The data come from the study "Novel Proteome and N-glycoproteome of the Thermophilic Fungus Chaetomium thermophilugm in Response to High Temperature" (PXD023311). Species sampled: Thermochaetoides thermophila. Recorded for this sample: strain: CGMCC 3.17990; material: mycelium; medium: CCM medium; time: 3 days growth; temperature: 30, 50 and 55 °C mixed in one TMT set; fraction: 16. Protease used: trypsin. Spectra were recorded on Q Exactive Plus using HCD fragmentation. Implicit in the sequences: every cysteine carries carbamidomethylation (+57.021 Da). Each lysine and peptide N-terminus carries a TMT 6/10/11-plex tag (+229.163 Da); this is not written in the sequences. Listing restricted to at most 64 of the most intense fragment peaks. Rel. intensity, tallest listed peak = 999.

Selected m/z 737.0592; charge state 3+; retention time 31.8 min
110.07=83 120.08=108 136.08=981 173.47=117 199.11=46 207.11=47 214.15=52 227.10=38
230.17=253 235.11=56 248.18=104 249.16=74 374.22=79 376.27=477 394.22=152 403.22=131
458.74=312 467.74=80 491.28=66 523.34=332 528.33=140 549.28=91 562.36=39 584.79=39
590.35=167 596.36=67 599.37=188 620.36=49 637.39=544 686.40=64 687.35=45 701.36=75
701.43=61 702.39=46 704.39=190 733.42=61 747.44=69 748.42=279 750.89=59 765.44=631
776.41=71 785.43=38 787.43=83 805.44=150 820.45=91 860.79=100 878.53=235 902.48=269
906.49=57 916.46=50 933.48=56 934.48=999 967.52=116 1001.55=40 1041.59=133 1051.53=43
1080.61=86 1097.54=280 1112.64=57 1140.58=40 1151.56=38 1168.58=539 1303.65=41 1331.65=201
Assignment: FNVNTEYAYIQNFK, 0.99
Mods: only the fixed ones; Molecular formula: C98[13C]8H155N21[15N]2O28; Monoisotopic mass: 2208.1621 Da; Organism: Chaetomium thermophilum; Precursor neutral mass: 2208.156 Da; Order not shown by the fragments: F1-N2
Assigned peaks: 120.08 is imm(F); 136.08 is imm(Y); 207.11 is int(YA-CO); 230.17 is cleaved tag; 235.11 is int(YA); 376.27 is y1; 491.28 is b2; 523.34 is y2; 562.36 is a3; 590.35 is b3; 620.36 is y3-NH3; 637.39 is y3; 704.39 is b4; 747.44 is y4-H2O; 748.42 is y4-NH3; 765.44 is y4; 787.43 is b5-H2O; 805.44 is b5; 878.53 is y5; 906.49 is a6; 916.46 is b6-H2O; 934.48 is b6; 1041.59 is y6; 1097.54 is b7; 1112.64 is y7; 1140.58 is a8; 1151.56 is b8-NH3; 1168.58 is b8; 1303.65 is a9; 1331.65 is b9